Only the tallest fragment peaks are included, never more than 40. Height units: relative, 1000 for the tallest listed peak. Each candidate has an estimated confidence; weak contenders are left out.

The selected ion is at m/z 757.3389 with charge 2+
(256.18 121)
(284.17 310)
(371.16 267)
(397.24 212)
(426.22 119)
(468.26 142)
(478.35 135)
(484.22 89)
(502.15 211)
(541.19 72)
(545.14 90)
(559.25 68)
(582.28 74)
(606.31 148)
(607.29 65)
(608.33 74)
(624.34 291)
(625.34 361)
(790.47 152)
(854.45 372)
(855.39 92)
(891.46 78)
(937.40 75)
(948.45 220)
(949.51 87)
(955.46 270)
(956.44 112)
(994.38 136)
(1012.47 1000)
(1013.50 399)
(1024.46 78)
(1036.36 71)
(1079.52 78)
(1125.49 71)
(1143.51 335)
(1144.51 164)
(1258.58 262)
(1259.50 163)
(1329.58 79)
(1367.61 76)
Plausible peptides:
1. SPADMGTTM[Oxidation]QSMLK - 0.99
PTMs: oxidation on M9
Molecular formula: C60H104N16O23S3
Precursor error: +0.7 ppm
Share of listed intensity explained: 67%
Cleavages seen: 9 of 13
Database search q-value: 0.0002
Source protein: Succinate--CoA ligase [ADP-forming] subunit alpha (sucD, A0A1Z3N3Y4)
Location: 276-289
Species: Bdellovibrio bacteriovorus
Measured neutral mass: 1512.663 Da
Identified fragments: 256.18 is b(3); 371.16 is b(4); 478.35 is y(4) or y(8)++; 484.22 is b(5)-H2O; 502.15 is b(5); 541.19 is b(6)-H2O; 559.25 is b(6); 606.31 is y(5); 607.29 is y(5) iso1; 854.45 is y(7); 855.39 is y(7) iso1; 937.40 is y(8)-H2O; 955.46 is y(8); 956.44 is y(8) iso1; 994.38 is y(9)-H2O; 1012.47 is y(9); 1013.50 is y(9) iso1; 1036.36 is b(10); 1125.49 is y(10)-H2O; 1143.51 is y(10); 1144.51 is y(10) iso1; 1258.58 is y(11); 1259.50 is y(11) iso1; 1329.58 is y(12); 1367.61 is b(13)

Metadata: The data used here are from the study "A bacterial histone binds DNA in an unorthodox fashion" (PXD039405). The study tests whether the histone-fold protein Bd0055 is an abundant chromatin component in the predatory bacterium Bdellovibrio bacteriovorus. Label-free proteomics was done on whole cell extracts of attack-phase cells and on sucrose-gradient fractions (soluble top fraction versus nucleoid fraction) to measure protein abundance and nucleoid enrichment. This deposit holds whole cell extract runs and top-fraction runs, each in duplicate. Sample details: organism: Bdellovibrio bacteriovorus; material: cells; extract: sucrose gradient top fraction (soluble cytosolic proteins); method: LTQ Orbitrap Velos, CID, 120 min stepped gradient. The enzyme used for digestion was trypsin. The data were collected using CID fragmentation. The fragment scans are low resolution (about ±0.5 m/z).